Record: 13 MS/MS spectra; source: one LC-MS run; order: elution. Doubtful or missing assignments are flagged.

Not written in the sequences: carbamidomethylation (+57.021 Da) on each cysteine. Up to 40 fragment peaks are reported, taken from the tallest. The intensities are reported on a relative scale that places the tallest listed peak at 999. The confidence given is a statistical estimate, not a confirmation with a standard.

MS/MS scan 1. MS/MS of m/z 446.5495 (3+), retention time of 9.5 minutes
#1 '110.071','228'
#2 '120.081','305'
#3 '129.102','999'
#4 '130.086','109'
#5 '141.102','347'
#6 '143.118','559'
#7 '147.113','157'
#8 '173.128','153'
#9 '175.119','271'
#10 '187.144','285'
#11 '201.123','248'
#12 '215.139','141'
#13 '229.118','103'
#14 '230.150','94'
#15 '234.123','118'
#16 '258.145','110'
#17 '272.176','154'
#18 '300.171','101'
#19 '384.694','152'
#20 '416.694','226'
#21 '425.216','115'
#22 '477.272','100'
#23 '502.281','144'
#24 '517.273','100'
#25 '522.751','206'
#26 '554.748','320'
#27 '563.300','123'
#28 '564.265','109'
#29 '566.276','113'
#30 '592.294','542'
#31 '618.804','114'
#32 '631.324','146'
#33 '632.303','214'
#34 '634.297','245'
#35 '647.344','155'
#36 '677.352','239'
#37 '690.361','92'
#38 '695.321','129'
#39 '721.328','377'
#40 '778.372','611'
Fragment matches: {"175.119": "y1 +R", "566.276": "y4 +LM[Oxidation]M", "695.321": "y5 +E", "416.694": "y6++ +H", "554.748": "y8++ +FE", "618.804": "y9++ +K", "230.150": "b2 +TK", "502.281": "y4-CH4SO", "631.324": "y5-CH4SO", "384.694": "y6-CH4SO++", "522.751": "y8-CH4SO++", "425.216": "parent-CH4SO+++", "110.071": "immonium H", "120.081": "immonium F"}
Possible sequences:
1. TKFEHELM[Oxidation]MR | weak, 50%
2. TKFEHELMM[Oxidation]R | weak, 50%

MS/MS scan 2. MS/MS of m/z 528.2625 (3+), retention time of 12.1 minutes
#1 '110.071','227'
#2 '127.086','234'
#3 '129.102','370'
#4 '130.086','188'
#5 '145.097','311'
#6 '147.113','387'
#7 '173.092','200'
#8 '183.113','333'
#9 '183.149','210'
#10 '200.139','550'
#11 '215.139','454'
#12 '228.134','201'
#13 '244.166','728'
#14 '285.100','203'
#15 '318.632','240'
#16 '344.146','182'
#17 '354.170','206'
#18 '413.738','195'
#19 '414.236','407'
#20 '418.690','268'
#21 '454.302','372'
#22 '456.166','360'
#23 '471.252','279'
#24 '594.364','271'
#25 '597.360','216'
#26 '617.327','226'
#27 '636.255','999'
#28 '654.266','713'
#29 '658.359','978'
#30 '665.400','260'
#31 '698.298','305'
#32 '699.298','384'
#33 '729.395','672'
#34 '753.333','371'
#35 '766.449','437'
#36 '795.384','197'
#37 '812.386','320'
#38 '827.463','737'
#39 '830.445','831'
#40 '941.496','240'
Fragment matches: {"147.113": "y1 +K", "244.166": "y2 +P", "454.302": "y4 +PL", "658.359": "y6 +GM[Oxidation]", "729.395": "y7 +A", "830.445": "y8 +T", "285.100": "b2 +M[Oxidation]H", "456.166": "b5 +GGG", "654.266": "b7 +PT", "753.333": "b8 +V", "129.102": "y1-H2O", "130.086": "y1-NH3", "594.364": "y6-CH4SO", "665.400": "y7-CH4SO", "766.449": "y8-CH4SO", "636.255": "b7-H2O", "318.632": "b7-H2O++", "418.690": "b9-H2O++", "145.097": "int. TA-CO", "173.092": "int. TA", "110.071": "immonium H"}
Possible sequences:
1. M[Oxidation]HGGGPTVTAGM[Oxidation]PLPK | very strong, 99%
Modified residues: oxidation on M1 and oxidation on M12; Calculated monoisotopic mass: 1581.7643 Da; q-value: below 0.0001

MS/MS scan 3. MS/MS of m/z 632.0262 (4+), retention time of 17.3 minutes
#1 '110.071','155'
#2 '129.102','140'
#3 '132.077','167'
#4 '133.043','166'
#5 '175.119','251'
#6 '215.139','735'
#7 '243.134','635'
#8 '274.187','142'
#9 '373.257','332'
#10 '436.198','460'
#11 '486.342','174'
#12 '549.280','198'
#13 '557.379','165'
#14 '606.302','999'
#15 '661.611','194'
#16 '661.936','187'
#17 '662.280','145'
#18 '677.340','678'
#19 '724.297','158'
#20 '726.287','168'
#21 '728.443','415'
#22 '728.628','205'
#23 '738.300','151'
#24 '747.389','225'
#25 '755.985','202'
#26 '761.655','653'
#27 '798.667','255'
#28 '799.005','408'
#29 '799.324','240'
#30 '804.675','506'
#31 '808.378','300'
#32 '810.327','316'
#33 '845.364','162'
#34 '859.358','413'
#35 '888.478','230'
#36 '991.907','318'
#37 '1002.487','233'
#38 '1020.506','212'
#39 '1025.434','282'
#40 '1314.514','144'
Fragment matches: {"175.119": "y1 +R", "436.198": "y3 +CT", "549.280": "y4 +I", "606.302": "y5 +G", "677.340": "y6 +A", "808.378": "y7 +M", "1025.434": "y9 +GC", "1314.514": "y11 +CE", "726.287": "y12++ +H", "810.327": "y14++ +PA", "991.907": "y17++ +PHE", "661.611": "y17+++", "728.628": "y19+++ +NS", "761.655": "y20+++ +V", "804.675": "y21+++ +E", "243.134": "b2 +IE", "859.358": "b15++", "215.139": "a2", "110.071": "immonium H", "133.043": "immonium C(cam)"}
Possible sequences:
1. IEVNSPHEPAHCEGCMAGICTR | very strong, 99%
Modified residues: only the fixed ones; Calculated monoisotopic mass: 2524.0716 Da; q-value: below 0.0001
Likely also present: EMNCGNAIVVR, 2+, precursor 631.80. Ions: y2 274.187, y3 373.257, y4 486.342, y5 557.379, y7 728.443, y8 888.478

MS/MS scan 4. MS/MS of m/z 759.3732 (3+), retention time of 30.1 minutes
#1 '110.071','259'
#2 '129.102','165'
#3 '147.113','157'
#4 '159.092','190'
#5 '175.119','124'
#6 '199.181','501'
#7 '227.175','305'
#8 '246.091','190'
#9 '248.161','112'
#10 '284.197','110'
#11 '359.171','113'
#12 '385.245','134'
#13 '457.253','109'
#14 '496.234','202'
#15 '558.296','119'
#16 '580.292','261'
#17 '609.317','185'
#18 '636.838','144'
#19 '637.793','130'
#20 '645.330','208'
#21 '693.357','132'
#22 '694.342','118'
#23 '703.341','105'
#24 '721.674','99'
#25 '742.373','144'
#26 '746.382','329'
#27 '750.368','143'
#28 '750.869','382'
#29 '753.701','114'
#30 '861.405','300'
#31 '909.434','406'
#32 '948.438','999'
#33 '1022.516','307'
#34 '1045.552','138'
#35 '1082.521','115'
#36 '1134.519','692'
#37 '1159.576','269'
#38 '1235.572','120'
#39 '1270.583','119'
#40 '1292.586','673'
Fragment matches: {"147.113": "y1 +K", "1045.552": "y8", "721.674": "y18+++", "129.102": "y1-H2O", "1270.583": "b12-H2O", "753.701": "parent-NH3+++", "110.071": "immonium H", "159.092": "immonium W"}
Possible sequences:
1. IDTDKDGYVSHGELHYWIK | weak, 60%
Likely also present: NMLHITDTGVGMTK, 2+, precursor 759.37. Ions: b2 246.091, y2 248.161, b4 496.234, b5 609.317, y7 693.357, y9 909.434, y10 1022.516, y11 1159.576

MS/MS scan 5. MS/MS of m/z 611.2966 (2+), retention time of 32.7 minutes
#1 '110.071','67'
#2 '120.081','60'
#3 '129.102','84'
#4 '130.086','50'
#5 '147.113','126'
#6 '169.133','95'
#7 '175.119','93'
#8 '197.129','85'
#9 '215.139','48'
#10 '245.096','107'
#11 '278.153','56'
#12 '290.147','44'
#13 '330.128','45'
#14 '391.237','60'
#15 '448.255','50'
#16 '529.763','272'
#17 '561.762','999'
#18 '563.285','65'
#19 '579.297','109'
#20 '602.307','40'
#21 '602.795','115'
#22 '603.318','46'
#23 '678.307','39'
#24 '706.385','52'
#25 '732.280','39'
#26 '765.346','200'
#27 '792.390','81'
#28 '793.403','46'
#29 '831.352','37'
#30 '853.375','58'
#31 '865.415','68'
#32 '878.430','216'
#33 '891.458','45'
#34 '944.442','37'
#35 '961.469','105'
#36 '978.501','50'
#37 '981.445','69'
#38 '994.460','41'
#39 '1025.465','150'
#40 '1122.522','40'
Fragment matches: {"147.113": "y1 +K", "278.153": "y2 +M", "391.237": "y3 +L", "563.285": "y5 +GD", "678.307": "y6 +D", "765.346": "y7 +S", "878.430": "y8 +L", "1025.465": "y9 +M[Oxidation]", "1122.522": "y10 +P", "561.762": "y10++", "197.129": "b2 +VP", "831.352": "b8", "944.442": "b9 +L", "129.102": "y1-H2O", "130.086": "y1-NH3", "961.469": "y9-CH4SO", "529.763": "y10-CH4SO++", "169.133": "a2", "579.297": "parent-CH4SO++", "245.096": "int. PM[Oxidation]"}
Possible sequences:
1. VPM[Oxidation]LSDGDLMK | very strong, 99%
Modified residues: oxidation on M3; Calculated monoisotopic mass: 1220.5781 Da; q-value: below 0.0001

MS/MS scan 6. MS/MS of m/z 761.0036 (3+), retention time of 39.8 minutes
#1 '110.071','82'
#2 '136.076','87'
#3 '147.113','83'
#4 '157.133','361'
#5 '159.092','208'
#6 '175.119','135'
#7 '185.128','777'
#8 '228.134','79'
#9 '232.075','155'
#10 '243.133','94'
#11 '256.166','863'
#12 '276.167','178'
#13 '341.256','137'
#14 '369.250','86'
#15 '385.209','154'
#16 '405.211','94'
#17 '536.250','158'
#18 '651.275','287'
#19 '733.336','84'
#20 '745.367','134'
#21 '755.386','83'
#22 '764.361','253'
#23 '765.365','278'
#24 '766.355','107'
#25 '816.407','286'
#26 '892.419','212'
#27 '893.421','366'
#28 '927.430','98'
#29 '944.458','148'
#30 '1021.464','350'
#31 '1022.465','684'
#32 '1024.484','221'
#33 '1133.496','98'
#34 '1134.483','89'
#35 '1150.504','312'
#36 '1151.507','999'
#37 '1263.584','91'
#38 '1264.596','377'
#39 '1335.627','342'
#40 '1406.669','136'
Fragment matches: {"147.113": "y1 +K", "745.367": "y6", "816.407": "y7 +A", "944.458": "y8 +Q", "232.075": "b2 +AC", "733.336": "b6", "927.430": "y8-NH3", "110.071": "immonium H", "159.092": "immonium W"}
Possible sequences:
1. ACLM[Oxidation]QICNSGWQAFNEAHK | strong, 90%
Modified residues: oxidation on M4; Calculated monoisotopic mass: 2279.9874 Da; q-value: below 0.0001
Likely also present: IAALEEQLDMETR, 2+, precursor 759.88. Ions: y1 175.119, b2 185.128, b3 256.166, y2 276.167, b4 369.250, y3 405.211, y4 536.250, y5 651.275, y6 764.361, y7 892.419, y8 1021.464, y9 1150.504, y10 1263.584

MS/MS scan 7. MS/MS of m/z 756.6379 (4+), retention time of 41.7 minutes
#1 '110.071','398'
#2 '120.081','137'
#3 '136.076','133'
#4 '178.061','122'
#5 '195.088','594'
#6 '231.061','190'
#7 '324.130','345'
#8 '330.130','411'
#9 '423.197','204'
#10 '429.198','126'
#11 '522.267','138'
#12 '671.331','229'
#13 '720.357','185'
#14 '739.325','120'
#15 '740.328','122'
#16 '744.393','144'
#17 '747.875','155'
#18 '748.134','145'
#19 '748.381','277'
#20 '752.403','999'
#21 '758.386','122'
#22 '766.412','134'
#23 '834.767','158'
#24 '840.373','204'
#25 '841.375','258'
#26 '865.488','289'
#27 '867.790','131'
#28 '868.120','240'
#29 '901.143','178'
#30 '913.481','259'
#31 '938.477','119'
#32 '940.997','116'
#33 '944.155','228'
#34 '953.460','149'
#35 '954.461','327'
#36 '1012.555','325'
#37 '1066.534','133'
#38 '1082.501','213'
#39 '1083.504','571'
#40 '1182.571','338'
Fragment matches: {"752.403": "y7", "865.488": "y8 +I", "1012.555": "y9 +F", "940.997": "y17++", "1066.534": "y20++ +GGH", "744.393": "y21+++ +V", "834.767": "y24+++ +VGD", "867.790": "y25+++ +V", "195.088": "b2 +GH", "324.130": "b3 +E", "423.197": "b4 +V", "522.267": "b5 +V", "671.331": "b20+++", "720.357": "b21+++ +F", "110.071": "immonium H", "120.081": "immonium F", "868.120": "y25+++ isotope"}
Possible sequences:
1. GHEVVVGDVGGHSTVTLTEHFIPTQPGPR | strong, 90%
Modified residues: none; Calculated monoisotopic mass: 3022.5261 Da; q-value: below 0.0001

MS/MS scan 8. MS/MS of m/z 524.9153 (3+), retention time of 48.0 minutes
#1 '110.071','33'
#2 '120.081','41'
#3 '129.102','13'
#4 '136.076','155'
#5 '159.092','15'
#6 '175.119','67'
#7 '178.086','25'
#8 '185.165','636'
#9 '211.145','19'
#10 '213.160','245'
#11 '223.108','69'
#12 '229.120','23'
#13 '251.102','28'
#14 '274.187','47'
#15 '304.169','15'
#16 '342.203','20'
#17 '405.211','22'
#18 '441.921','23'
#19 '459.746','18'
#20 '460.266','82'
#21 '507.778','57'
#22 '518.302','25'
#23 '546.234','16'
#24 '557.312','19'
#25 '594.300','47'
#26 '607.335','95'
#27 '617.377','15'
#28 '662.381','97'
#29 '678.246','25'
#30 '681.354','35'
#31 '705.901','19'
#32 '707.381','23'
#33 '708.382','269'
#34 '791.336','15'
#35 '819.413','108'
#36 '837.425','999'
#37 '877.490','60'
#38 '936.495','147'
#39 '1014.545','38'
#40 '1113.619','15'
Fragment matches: {"175.119": "y1 +R", "405.211": "y3 +TE", "518.302": "y4 +I", "681.354": "y5 +Y", "678.246": "b5", "791.336": "b6 +L", "877.490": "y7-H2O", "110.071": "immonium H", "120.081": "immonium F", "136.076": "immonium Y"}
Possible sequences:
1. HYDFDLTYITER | strong, 90%
Modified residues: none; Calculated monoisotopic mass: 1571.7256 Da; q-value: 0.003
Likely also present: LVETFWVR, 2+, precursor 525.29. Ions: b2 213.160, y2 274.187, b3 342.203, y3 460.266, y4 607.335, y5 708.382, y6 837.425, y7 936.495

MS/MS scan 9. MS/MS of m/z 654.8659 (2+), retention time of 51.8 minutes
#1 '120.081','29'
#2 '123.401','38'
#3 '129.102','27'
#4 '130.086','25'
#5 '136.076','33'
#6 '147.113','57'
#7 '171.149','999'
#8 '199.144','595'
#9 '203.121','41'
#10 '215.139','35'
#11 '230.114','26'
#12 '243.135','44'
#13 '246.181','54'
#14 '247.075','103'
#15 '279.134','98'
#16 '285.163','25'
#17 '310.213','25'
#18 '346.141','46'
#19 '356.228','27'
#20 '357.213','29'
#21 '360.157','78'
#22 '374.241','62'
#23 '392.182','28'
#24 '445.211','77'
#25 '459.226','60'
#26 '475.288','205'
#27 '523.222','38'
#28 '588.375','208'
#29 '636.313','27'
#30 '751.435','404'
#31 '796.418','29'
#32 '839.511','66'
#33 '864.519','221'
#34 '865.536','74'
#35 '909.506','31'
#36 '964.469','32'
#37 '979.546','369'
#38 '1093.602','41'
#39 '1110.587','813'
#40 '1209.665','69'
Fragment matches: {"147.113": "y1 +K", "246.181": "y2 +V", "374.241": "y3 +Q", "475.288": "y4 +T", "588.375": "y5 +L", "751.435": "y6 +Y", "864.519": "y7 +L", "979.546": "y8 +D", "1110.587": "y9 +M", "1209.665": "y10 +V", "199.144": "b2 +VV", "445.211": "b4 +MD", "129.102": "y1-H2O", "130.086": "y1-NH3", "356.228": "y3-H2O", "357.213": "y3-NH3", "171.149": "a2", "215.139": "int. LT", "230.114": "int. TQ", "247.075": "int. MD", "346.141": "int. VMD", "360.157": "int. MDL", "392.182": "int. DLY", "459.226": "int. VMDL", "523.222": "int. MDLY", "136.076": "immonium Y"}
Possible sequences:
1. VVMDLYLTQVK | very strong, 99%
Modified residues: none; Calculated monoisotopic mass: 1307.7159 Da; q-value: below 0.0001

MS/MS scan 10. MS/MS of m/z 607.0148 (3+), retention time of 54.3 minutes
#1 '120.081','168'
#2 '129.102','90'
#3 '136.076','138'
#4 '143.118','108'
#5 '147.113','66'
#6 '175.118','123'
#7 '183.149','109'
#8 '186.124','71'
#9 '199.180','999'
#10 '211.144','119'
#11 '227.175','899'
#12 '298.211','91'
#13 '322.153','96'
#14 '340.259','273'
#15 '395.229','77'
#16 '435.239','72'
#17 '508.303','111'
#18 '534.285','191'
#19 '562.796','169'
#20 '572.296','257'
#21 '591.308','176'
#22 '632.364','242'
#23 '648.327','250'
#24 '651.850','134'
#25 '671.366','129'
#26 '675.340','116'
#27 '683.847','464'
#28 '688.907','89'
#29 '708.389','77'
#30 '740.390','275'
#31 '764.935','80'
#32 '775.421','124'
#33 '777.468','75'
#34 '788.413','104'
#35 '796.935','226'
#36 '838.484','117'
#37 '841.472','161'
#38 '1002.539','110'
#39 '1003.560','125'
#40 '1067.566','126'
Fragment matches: {"175.118": "y1 +R", "322.153": "y2 +M[Oxidation]", "435.239": "y3 +I", "572.296": "y4 +H", "671.366": "y5 +V", "841.472": "y7 +GL", "1067.566": "y9 +PE", "534.285": "y9++", "562.796": "y10++ +G", "591.308": "y11++ +G", "648.327": "y12++ +N", "683.847": "y13++ +A", "740.390": "y14++ +L", "796.935": "y15++ +I", "227.175": "b2 +LI", "340.259": "b3 +I", "777.468": "y7-CH4SO", "651.850": "y13-CH4SO++", "675.340": "y13-NH3++", "708.389": "y14-CH4SO++", "764.935": "y15-CH4SO++", "788.413": "y15-NH3++", "199.180": "a2", "298.211": "int. ILA"}
Possible sequences:
1. LIILANGGPEGLVHIM[Oxidation]R | very strong, 99%
Modified residues: oxidation on M16; Calculated monoisotopic mass: 1818.0186 Da; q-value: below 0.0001

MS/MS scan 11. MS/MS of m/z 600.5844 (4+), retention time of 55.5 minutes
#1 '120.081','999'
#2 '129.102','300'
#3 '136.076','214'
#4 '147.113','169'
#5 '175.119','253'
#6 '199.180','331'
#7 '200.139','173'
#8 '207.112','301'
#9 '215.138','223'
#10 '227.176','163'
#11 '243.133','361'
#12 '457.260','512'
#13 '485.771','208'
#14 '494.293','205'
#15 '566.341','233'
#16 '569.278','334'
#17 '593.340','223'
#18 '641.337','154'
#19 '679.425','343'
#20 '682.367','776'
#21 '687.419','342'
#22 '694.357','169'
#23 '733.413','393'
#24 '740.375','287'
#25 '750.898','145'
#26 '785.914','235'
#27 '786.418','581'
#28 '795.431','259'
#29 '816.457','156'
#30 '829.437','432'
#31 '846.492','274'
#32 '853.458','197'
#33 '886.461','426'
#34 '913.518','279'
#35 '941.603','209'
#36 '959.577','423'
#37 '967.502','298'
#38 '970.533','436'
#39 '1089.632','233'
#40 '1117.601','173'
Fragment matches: {"147.113": "y1 +K", "1089.632": "y10", "795.431": "y15++", "566.341": "b5", "679.425": "b6 +L", "129.102": "y1-H2O", "786.418": "y15-H2O++", "120.081": "immonium F"}
Possible sequences:
1. RPVVNLMGDEAKPSVSVVNIFK | weak, 60%
Likely also present: REPWLFGPENTALIR, 3+, precursor 600.33. Ions: y1 175.119, b5 682.367, y6 687.419, y7 816.457, b6 829.437, b7 886.461, y9 970.533, y10 1117.601

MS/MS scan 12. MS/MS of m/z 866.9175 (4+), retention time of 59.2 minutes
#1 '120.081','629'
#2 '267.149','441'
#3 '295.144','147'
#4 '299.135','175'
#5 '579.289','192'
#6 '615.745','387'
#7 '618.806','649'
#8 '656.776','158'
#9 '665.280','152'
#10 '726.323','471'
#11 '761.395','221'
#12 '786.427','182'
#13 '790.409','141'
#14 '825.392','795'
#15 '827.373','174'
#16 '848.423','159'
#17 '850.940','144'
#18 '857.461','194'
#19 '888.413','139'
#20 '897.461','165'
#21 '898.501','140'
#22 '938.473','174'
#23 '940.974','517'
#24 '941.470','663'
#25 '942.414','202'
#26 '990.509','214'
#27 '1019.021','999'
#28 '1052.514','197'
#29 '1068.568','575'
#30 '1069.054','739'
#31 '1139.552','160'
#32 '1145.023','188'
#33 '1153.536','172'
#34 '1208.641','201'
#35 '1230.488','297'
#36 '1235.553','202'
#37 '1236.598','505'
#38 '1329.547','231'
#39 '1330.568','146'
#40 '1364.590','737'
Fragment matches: {"786.427": "y6", "857.461": "y7 +A", "1208.641": "y10 +THL", "790.409": "y13++ +SHF", "897.461": "y15++ +VD", "940.974": "y16++ +S", "990.509": "y17++ +V", "1019.021": "y18++ +G", "1068.568": "y19++ +V", "827.373": "b7", "1230.488": "b10 +NCE", "615.745": "b10++", "1329.547": "b11 +V", "665.280": "b11++", "656.776": "b11-NH3++", "120.081": "immonium F", "941.470": "y16++ isotope"}
Possible sequences:
1. ANEFHDINCEVVGVSVDSHFTHLAWINTPR | strong, 90%
Modified residues: only the fixed ones; Calculated monoisotopic mass: 3463.6368 Da; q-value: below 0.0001
Likely also present: FFQENDHFGLEPSNIVM[Oxidation]FEQR, 3+, precursor 867.40. Ions: b2 295.144, y4 579.289, y5 726.323, y6 825.392, y7 938.473, y8 1052.514, y9 1139.552, b10 1235.553, y10 1236.598, b11 1364.590

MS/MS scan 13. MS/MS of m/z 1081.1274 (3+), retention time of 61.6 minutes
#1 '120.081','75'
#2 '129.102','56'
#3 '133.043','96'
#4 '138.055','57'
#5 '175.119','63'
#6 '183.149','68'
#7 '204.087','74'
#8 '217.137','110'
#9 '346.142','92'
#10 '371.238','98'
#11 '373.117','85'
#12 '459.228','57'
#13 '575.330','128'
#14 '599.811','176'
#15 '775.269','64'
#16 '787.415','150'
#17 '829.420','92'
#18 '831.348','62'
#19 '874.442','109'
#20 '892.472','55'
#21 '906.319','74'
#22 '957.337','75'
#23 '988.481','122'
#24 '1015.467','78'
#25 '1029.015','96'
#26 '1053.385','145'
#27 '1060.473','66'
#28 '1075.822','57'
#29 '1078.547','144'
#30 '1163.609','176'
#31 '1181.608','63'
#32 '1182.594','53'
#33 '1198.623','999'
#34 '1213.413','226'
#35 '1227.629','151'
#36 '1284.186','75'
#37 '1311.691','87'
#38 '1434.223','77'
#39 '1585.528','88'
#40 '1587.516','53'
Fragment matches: {"175.119": "y1 +R", "371.238": "y3 +PV", "575.330": "y5 +GF", "787.415": "y7 +PD", "874.442": "y8 +S", "988.481": "y9 +N", "1198.623": "y11 +PL", "599.811": "y11++", "1311.691": "y12 +I", "775.269": "b6", "906.319": "b7 +M", "1053.385": "b8 +F", "1213.413": "b9 +C", "1585.528": "b12 +PDC", "1181.608": "y11-NH3", "346.142": "int. PTM[Oxidation]", "373.117": "int. CPD", "459.228": "int. PTM[Oxidation]I", "120.081": "immonium F", "133.043": "immonium C(cam)"}
Possible sequences:
1. THEEM[Oxidation]MMFCPDCPTM[Oxidation]IPLNSPDGFPVR | weak, 50%
2. THEEMM[Oxidation]MFCPDCPTM[Oxidation]IPLNSPDGFPVR | weak, 40%

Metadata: The material is from Scophthalmus maximus. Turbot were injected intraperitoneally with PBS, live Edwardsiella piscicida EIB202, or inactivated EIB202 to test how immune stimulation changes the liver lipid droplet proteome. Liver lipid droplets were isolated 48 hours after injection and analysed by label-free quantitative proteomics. Experimental condition: material: liver lipid droplets; time: 48 hours post-injection; treatment: PBS injection (control). Proteins were proteolysed with trypsin. The spectra come from Q Exactive HF, and fragmentation was by HCD.